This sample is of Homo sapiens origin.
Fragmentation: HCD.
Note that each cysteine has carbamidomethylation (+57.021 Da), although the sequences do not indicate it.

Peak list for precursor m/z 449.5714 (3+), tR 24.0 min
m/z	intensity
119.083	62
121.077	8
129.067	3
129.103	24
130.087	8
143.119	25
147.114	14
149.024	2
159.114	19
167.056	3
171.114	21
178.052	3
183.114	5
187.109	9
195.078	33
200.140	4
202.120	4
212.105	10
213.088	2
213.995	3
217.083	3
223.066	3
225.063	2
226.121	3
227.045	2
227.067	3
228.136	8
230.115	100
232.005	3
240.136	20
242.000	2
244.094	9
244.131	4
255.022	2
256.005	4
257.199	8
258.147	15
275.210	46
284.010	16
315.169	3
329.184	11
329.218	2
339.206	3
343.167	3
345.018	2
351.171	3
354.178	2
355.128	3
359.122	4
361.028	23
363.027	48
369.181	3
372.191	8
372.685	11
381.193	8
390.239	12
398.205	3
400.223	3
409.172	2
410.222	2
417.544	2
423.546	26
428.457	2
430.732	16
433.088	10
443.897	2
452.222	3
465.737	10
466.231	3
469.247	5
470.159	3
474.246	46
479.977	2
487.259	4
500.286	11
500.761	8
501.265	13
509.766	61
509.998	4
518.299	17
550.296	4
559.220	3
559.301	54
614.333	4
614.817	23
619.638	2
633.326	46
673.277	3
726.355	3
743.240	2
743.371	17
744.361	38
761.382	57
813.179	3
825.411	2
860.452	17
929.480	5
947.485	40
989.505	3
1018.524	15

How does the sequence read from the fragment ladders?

From precursor m/z 449.5714 and charge 3+, the neutral mass comes to 1345.692 Da.

y ions read from the C-terminal end; the starting point is water plus a proton (19.018):
y1 147.114: +128.096 = K
y2 275.210: +128.096 = K
y3 390.239: +115.029 = D
y4 518.299: +128.060 = Q
y5 633.326: +115.027 = D
y6 761.382: +128.056 = Q
y7 860.452: +99.070 = V
y8 947.485: +87.033 = S
y9 1018.524: +71.039 = A
The gap from the last y ion to the whole peptide (MH+) is 328.18, which corresponds to an unresolved gap

With a proton (1.007) as the starting point, the b ladder from the N-terminus reads:
b2 230.115: +229.108 = possibly Q + T (order not shown)
b3 329.184: +99.069 = V
b4 400.223: +71.039 = A
b5 487.259: +87.036 = S

Partial sequence: <gap 229.108>VASVQDQDKK.

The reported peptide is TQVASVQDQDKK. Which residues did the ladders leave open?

Gap 229.108 -> TQ (229.106)
Peptide mass: 1345.684 Da (calculated).

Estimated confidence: 99%
Explained peaks: 129.103 y1-H2O, 130.087 y1-NH3, 143.119 internal VA-CO, 147.114 y1, 171.114 internal VA, 187.109 y3-NH3 2+, 200.140 internal QV-CO, 202.120 a2, 212.105 b2-H2O, 213.088 b2-NH3, 228.136 internal QV, 230.115 b2, 240.136 internal VAS-H2O, 244.094 internal QD, 244.131 internal DK, 257.199 y2-H2O, 258.147 internal VAS, 275.210 y2, 315.169 internal SVQ, 329.184 b3, 343.167 internal VQD, 359.122 internal DQD, 372.191 y6-H2O 2+, 372.685 y6-NH3 2+, 381.193 y6 2+, 390.239 y3, 400.223 b4, 430.732 y7 2+, 443.897 parent-NH3 3+, 465.737 y8-NH3 2+, 469.247 b5-H2O, 474.246 y8 2+, 487.259 b5, 500.286 y4-H2O, 500.761 y9-H2O 2+, 501.265 y4-NH3, 509.766 y9 2+, 518.299 y4, 550.296 y10-H2O 2+, 559.301 y10 2+, 614.333 y11-H2O 2+, 614.817 y11-NH3 2+, 633.326 y5, 743.371 y6-H2O, 744.361 y6-NH3, 761.382 y6, 860.452 y7, 929.480 y8-H2O, 947.485 y8, 1018.524 y9